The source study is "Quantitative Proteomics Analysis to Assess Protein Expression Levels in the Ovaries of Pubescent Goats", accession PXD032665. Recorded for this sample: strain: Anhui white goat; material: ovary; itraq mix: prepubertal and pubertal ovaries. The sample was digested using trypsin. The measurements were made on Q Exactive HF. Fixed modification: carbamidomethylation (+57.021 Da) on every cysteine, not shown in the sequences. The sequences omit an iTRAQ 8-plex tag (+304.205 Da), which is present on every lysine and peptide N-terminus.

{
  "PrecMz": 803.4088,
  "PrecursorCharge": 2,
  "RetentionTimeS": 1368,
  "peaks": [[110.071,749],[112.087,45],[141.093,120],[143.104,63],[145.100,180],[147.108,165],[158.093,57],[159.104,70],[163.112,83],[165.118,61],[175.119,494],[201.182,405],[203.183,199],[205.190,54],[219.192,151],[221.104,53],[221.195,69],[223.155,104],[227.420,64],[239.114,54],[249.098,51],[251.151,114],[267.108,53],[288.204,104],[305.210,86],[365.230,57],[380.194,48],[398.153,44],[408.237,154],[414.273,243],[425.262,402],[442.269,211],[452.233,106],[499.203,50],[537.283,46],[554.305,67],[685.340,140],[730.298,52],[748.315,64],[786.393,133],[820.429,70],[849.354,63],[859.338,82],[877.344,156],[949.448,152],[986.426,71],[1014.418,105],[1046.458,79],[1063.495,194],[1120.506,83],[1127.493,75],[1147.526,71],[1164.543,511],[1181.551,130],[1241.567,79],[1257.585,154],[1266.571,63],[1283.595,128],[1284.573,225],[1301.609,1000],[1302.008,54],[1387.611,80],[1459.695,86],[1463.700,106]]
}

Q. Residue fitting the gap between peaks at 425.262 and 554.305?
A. Spacing 129.043 -> glutamate (E), residue mass 129.043.

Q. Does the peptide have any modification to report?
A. No, nothing to report.

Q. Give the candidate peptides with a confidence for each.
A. HTNYTMEHIR (high)

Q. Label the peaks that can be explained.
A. 175.12 y1; 288.20 y2; 425.26 y3; 554.31 y4; 685.34 y5; 786.39 y6; 949.45 y7; 1063.50 y8; 1164.54 y9; 442.27 b1; 820.43 b4; 1181.55 b7; 158.09 y1-17; 408.24 y3-17; 537.28 y4-17; 1046.46 y8-17; 1147.53 y9-17; 452.23 b5-18^2; 1301.61 b8-17; 414.27 a1; 223.16 int. HI-28; 239.11 int. EH-28; 249.10 int. EH-18; 251.15 int. HI; 267.11 int. EH; 380.19 int. EHI; 110.07 imm(H); 112.09 imm(R-17); 305.21 tag ion